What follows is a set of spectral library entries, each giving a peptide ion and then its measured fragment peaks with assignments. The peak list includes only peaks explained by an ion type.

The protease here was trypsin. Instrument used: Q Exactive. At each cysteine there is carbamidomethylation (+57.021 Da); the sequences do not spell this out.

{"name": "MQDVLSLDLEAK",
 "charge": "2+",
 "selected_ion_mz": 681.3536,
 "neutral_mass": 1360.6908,
 "mz_array": [101.0698, 102.0555, 104.0532, 129.1023, 130.0861, 147.1127, 187.1078, 200.1389, 201.1233, 215.1033, 218.1505, 229.1183, 232.1112, 243.0796, 244.0927, 260.1065, 298.1399, 316.1506, 328.1855, 342.2018, 343.1611, 347.1934, 358.1067, 358.1609, 375.1335, 415.2186, 429.2335, 446.2058, 460.2785, 474.2015, 558.2751, 575.3032, 606.8229, 688.3829, 775.4224, 888.5045, 987.5761, 1102.6023],
 "intensity_array": [89, 14, 1000, 187, 129, 197, 68, 31, 218, 115, 282, 70, 20, 187, 349, 299, 19, 189, 78, 18, 75, 144, 84, 75, 588, 75, 184, 84, 178, 30, 58, 140, 29, 66, 299, 368, 43, 204],
 "annotation": ["imm. Q", "imm. E", "imm. M", "y1-H2O", "y1-NH3", "y1", "DV-CO internal", "y2-H2O", "y2-NH3", "DV internal", "y2", "LD internal", "a2", "b2-NH3", "QD internal", "b2", "SLD-H2O internal", "SLD internal", "DVL internal", "LDL internal", "QDV internal", "y3", "b3-NH3", "DLE internal", "b3", "DVLS internal", "LSLD internal", "a4", "y4", "b4", "y5-NH3", "y5", "y11-H2O++", "y6", "y7", "y8", "y9", "y10"]}
Chance of being right: 99%

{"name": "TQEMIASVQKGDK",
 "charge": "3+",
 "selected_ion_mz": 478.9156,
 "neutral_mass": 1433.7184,
 "mz_array": [102.0558, 104.0536, 129.1026, 130.0866, 147.1133, 202.1186, 212.1039, 213.0866, 230.1140, 262.1402, 279.6479, 297.1570, 301.1526, 315.1678, 319.1625, 342.1305, 356.1637, 359.1580, 374.1730, 381.2141, 386.2027, 389.1473, 429.2474, 447.2576, 473.2689, 490.2002, 557.3036, 558.2913, 575.3194, 674.3875, 743.3978, 761.4153, 814.4352, 815.4356, 832.4547, 945.5369],
 "intensity_array": [99, 278, 792, 363, 521, 38, 106, 84, 374, 57, 28, 36, 113, 70, 350, 39, 86, 228, 56, 112, 62, 25, 58, 345, 28, 36, 98, 302, 222, 160, 32, 535, 26, 72, 1000, 158],
 "annotation": ["imm. E", "imm. M", "y1-H2O", "y1-NH3", "y1", "a2", "b2-H2O", "b2-NH3", "b2", "y2", "y5-NH3++", "SVQ-H2O internal", "y3-H2O", "SVQ internal", "y3", "b3-NH3", "EMI-H2O internal", "b3", "EMI internal", "y7++", "ASVQ internal", "QEM internal", "y4-H2O", "y4", "y9++", "b4", "y5-H2O", "y5-NH3", "y5", "y6", "y7-H2O", "y7", "y8-H2O", "y8-NH3", "y8", "y9"]}
Chance of being right: 99%

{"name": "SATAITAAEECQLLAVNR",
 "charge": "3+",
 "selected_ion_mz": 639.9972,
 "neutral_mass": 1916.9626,
 "mz_array": [101.0706, 102.0556, 112.0870, 131.0819, 133.0435, 143.1181, 145.0977, 155.0822, 157.1342, 158.0925, 159.0764, 171.1129, 173.0923, 175.1198, 185.1285, 187.1444, 197.1291, 201.0873, 214.1196, 215.1393, 226.1192, 227.1759, 241.0815, 242.1143, 244.1289, 259.0926, 260.1245, 268.1659, 272.1371, 285.1561, 286.1764, 289.0975, 289.1633, 298.2124, 313.1514, 330.1299, 331.1627, 371.2040, 373.1721, 388.2311, 400.1295, 402.1837, 418.1414, 426.2350, 442.2404, 444.2466, 459.2685, 527.2831, 555.3235, 572.3535, 598.3176, 669.3572, 685.4358, 796.4708, 813.4976, 973.5278, 1085.5400, 1102.5658, 1231.6118],
 "intensity_array": [109, 177, 47, 261, 196, 54, 132, 119, 106, 82, 172, 27, 287, 377, 57, 38, 55, 171, 21, 53, 28, 30, 27, 492, 81, 51, 149, 60, 195, 89, 58, 175, 162, 23, 488, 69, 172, 55, 19, 321, 83, 28, 23, 35, 39, 62, 989, 28, 36, 1000, 76, 48, 527, 134, 264, 229, 25, 156, 44],
 "annotation": ["imm. Q", "imm. E", "imm. R-NH3", "a2", "imm. C(cam)", "AV-CO internal", "AT-CO internal", "AT-H2O internal", "AI-CO internal", "y1-NH3", "b2", "AV internal", "AT internal", "y1", "AI internal", "IT-CO internal", "IT-H2O internal", "AE internal", "VN internal", "IT internal", "ATA-H2O internal", "LL internal", "EE-H2O internal", "b3-H2O", "ATA internal", "EE internal", "b3", "TAI-H2O internal", "y2-NH3", "AVN internal", "TAI internal", "CQ internal", "y2", "LLA internal", "b4-H2O", "AEE internal", "b4", "y3-NH3", "TAAE internal", "y3", "ECQ-H2O internal", "CQL internal", "ECQ internal", "b5-H2O", "y4-NH3", "b5", "y4", "b6-H2O", "y5-NH3", "y5", "b7-H2O", "b8-H2O", "y6", "y7-NH3", "y7", "y8", "y9-NH3", "y9", "y10"]}
Chance of being right: 99%

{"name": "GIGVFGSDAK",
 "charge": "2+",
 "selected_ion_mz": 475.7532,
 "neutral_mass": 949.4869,
 "mz_array": [101.1079, 120.0812, 129.1028, 130.0869, 143.1187, 147.1134, 157.0976, 159.0770, 171.1133, 177.1025, 187.0723, 200.1406, 201.1241, 205.0981, 218.1508, 228.1351, 242.0767, 260.0879, 292.1304, 304.1663, 315.1690, 331.1253, 333.1778, 402.2017, 407.1572, 420.2111, 459.2218, 606.2896, 624.3007, 723.3689, 780.3909],
 "intensity_array": [12, 378, 697, 139, 1000, 199, 30, 34, 270, 32, 20, 47, 43, 100, 298, 224, 49, 65, 31, 16, 16, 54, 76, 13, 110, 80, 10, 35, 366, 29, 184],
 "annotation": ["imm. K", "imm. F", "y1-H2O", "y1-NH3", "a2", "y1", "GV internal", "DA-CO internal", "b2", "FG-CO internal", "DA internal", "a3", "y2-NH3", "FG internal", "y2", "b3", "GSD-H2O internal", "GSD internal", "FGS internal", "GVF internal", "y3-H2O", "GSDA internal", "y3", "y4-H2O", "FGSD internal", "y4", "y5-H2O", "y6-H2O", "y6", "y7", "y8"]}
Chance of being right: 99%

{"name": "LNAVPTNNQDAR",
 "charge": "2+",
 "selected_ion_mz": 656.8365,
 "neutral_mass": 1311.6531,
 "mz_array": [158.0926, 175.1191, 186.0873, 200.1400, 211.1085, 228.1346, 246.1571, 285.1560, 299.1721, 361.1812, 381.2137, 818.3716, 898.3998, 915.4305],
 "intensity_array": [37, 51, 25, 22, 66, 634, 187, 21, 512, 23, 23, 43, 39, 1000],
 "annotation": ["y1-NH3", "y1", "NA internal", "a2", "b2-NH3", "b2", "y2", "NAV internal", "b3", "y3", "b4-NH3", "y7", "y8-NH3", "y8"]}
Chance of being right: 99%